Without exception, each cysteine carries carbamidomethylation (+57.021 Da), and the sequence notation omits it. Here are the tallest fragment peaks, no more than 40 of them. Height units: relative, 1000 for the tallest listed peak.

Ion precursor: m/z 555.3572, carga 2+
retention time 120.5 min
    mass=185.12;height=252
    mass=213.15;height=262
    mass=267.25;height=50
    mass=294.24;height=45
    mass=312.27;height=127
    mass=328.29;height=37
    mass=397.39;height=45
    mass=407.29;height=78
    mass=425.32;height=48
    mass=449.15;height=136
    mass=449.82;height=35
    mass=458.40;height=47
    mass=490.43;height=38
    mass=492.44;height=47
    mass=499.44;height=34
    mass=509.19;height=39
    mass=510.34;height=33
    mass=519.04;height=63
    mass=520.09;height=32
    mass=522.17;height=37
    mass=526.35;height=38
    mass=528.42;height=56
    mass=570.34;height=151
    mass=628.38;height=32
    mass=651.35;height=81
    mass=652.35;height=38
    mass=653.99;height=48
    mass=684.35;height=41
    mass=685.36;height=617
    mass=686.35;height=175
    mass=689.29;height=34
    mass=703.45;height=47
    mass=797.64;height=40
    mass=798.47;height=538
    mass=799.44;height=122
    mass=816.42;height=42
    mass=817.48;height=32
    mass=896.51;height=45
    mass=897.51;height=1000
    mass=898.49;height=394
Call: LVVLDYIIR[Label:13C(6)]
Confidence in the match: secure, 99%
Modifications: a heavy SILAC label on R9
Molecular formula: C47[13C]6H90N12O13
Matched intensity: 78%
Organism: Homo sapiens
Labelled peaks:
185.12,a2+
213.15,b2+
312.27,b3+
397.39,a4+
425.32,b4+
449.15,y7++
570.34,y4+
685.36,y5+
686.35,y5+ isotope
703.45,b6+
798.47,y6+
799.44,y6+ isotope
816.42,b7+
897.51,y7+
898.49,y7+ isotope

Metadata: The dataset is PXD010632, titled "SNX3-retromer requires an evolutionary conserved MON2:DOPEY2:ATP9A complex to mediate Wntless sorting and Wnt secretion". Taxon: Homo sapiens. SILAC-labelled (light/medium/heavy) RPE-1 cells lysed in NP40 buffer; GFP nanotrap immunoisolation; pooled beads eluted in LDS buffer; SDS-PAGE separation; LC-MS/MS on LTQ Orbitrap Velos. Experimental condition: strain: RPE-1; material: cell lysate; extract: GFP nanotrap immunoprecipitation; silac channels: GFP (light), GFP-SNX3 (medium), GFP-SNX12 (heavy). The digesting enzyme was trypsin. Fragmentation by CID; spectra measured on LTQ Orbitrap Velos. Low-resolution MS/MS; allow 0.5 m/z on fragment masses.